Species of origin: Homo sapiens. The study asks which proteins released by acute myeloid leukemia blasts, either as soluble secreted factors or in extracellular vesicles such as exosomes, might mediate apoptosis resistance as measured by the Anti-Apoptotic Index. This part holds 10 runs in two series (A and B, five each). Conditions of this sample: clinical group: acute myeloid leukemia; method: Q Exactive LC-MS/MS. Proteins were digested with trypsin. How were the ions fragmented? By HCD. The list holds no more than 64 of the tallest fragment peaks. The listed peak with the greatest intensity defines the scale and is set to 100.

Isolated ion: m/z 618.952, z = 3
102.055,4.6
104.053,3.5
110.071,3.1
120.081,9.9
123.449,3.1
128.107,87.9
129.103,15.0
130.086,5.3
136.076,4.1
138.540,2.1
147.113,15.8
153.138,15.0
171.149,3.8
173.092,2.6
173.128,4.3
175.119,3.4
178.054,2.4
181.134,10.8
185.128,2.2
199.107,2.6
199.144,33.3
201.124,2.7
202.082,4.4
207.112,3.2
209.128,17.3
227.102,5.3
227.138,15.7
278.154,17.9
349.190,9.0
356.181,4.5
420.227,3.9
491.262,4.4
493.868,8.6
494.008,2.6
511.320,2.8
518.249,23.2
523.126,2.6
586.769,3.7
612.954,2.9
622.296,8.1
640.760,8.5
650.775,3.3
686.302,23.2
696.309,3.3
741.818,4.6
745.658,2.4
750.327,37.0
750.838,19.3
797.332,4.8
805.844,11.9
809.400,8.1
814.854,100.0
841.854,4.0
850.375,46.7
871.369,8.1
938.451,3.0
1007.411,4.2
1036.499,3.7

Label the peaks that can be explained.
m/z 147.113: y1 +K
m/z 278.154: y2 +M
m/z 349.190: y3 +A
m/z 420.227: y4 +A
m/z 491.262: y5 +A
m/z 622.296: y6 +M
m/z 650.775: y11++
m/z 686.302: y12++ +A
m/z 750.327: y13++ +Q
m/z 814.854: y14++ +E
m/z 850.375: y15++ +A
m/z 227.138: b2 +[Acetyl]-LA
m/z 356.181: b3 +E
m/z 129.103: y1-H2O
m/z 130.086: y1-NH3
m/z 741.818: y13-NH3++
m/z 805.844: y14-H2O++
m/z 841.854: y15-NH3++
m/z 209.128: b2-H2O
m/z 128.107: a1
m/z 199.144: a2
m/z 612.954: precursor-H2O+++
m/z 102.055: imm(E)
m/z 104.053: imm(M)
m/z 136.076: imm(Y)

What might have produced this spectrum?
[Acetyl]-LAEQAERYDDMAAAMK (near certain, 99%)

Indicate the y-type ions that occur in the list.
y1, y2, y3, y4, y5, y6, y11, y12, y13, y14 and y15.

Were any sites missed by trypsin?
The enzyme failed to cut after R7, giving a count of 1.

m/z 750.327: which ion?
m/z 750.327 = y13++; the last 13 residues (QAERYDDMAAAMK), charge 2+.

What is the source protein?
14-3-3 protein gamma (YWHAG, P61981), residues 13 to 28 (shared; other genes: 1).